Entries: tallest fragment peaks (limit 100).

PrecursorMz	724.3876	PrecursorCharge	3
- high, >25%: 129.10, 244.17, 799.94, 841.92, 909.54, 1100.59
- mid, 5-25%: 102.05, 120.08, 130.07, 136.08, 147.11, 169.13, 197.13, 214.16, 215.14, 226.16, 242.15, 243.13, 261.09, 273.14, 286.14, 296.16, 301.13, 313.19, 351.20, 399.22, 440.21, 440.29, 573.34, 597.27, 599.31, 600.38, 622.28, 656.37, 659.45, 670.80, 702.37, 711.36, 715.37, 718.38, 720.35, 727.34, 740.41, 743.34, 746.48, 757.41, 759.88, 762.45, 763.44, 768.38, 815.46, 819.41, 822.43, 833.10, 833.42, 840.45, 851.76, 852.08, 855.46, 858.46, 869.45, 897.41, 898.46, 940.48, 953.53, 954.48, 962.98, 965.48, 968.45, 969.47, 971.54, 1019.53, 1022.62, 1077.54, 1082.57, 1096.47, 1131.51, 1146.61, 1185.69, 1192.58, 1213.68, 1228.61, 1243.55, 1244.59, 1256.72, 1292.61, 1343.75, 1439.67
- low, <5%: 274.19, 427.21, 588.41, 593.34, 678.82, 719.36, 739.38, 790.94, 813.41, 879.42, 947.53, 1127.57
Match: QLAMEPSASAYLYSASLKLK
Reliability: near certain
Modifications: none
Calculated monoisotopic mass: 2170.1344 Da
Explained intensity: 29%
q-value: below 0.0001
Observed mass: 2170.141 Da
Ions assigned: 799.94 is y15++; 909.54 is y8+; 129.10 is y1-H2O+; 136.08 is imm(Y); 746.48 is y7+; 1022.62 is y9+; 1185.69 is y10+; 102.05 is imm(E); 147.11 is y1+; 214.16 is a2+; 968.45 is b10-H2O+; 296.16 is b3-NH3+; 855.46 is y16-H2O++; 718.38 is precursor-H2O+++; 1131.51 is b11-H2O+; 1343.75 is y12+; 659.45 is y6+; 242.15 is b2+; 1244.59 is b12-H2O+; 313.19 is b3+; 1256.72 is y11+; 897.41 is b9-H2O+; 588.41 is y5+; 790.94 is y15-H2O++; 427.21 is b4-NH3+
Probably mixed in: GDIIKETTLEIFNTKDHAEWNPVPK (4+), giving 244.17 is y2+; 286.14 is b3+; 399.22 is b4+; 440.29 is y4+; 656.37 is b6+; 740.41 is y6+; 757.41 is b7+; 858.46 is b8+; 869.45 is y7+; 971.54 is b9+; 1077.54 is y9+; 1100.59 is b10+; 1192.58 is y10+; 1213.68 is b11+

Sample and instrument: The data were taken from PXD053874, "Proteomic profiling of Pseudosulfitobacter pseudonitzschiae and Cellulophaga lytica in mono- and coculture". Species in the dataset: Cellulophaga lytica and Pseudosulfitobacter pseudonitzschiae. Sample conditions: material: cells from agar colonies; medium: RMAR agar (1.2% agar). Digestion protease: trypsin. Spectra were recorded on Orbitrap Exploris 480 using HCD fragmentation.